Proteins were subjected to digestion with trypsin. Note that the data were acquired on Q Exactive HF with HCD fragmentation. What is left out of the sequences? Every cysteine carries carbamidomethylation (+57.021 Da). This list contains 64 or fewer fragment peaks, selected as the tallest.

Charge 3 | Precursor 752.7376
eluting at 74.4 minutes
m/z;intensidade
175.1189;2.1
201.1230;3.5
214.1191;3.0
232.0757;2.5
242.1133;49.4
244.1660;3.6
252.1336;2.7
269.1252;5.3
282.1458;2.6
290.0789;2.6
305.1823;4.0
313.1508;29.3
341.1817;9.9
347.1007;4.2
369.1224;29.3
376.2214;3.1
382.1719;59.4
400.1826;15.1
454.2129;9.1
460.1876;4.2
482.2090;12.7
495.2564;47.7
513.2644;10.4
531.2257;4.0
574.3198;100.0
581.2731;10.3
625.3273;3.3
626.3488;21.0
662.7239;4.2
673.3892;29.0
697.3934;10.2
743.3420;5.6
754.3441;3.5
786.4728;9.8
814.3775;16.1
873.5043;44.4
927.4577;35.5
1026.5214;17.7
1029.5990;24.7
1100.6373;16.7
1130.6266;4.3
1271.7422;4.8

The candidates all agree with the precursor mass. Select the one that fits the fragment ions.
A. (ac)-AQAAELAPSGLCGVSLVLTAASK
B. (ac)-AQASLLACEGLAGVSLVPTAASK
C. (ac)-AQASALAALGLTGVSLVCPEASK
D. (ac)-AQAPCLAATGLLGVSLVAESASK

B fits best.

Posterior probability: 0.99
Explained peaks: 305.1823 [y3+], 376.2214 [y4+], 574.3198 [y6+], 673.3892 [y7+], 786.4728 [y8+], 873.5043 [y9+], 1029.5990 [y11+], 1100.6373 [y12+], 242.1133 [b2+], 313.1508 [b3+], 400.1826 [b4+], 513.2644 [b5+], 626.3488 [b6+], 697.3934 [b7+], 382.1719 [b4-H2O+], 495.2564 [b5-H2O+], 214.1191 [a2+], 201.1230 [int SL], 232.0757 [int AC], 290.0789 [int CE], 341.1817 [int PTAA], 347.1007 [int CEG], 460.1876 [int CEGL]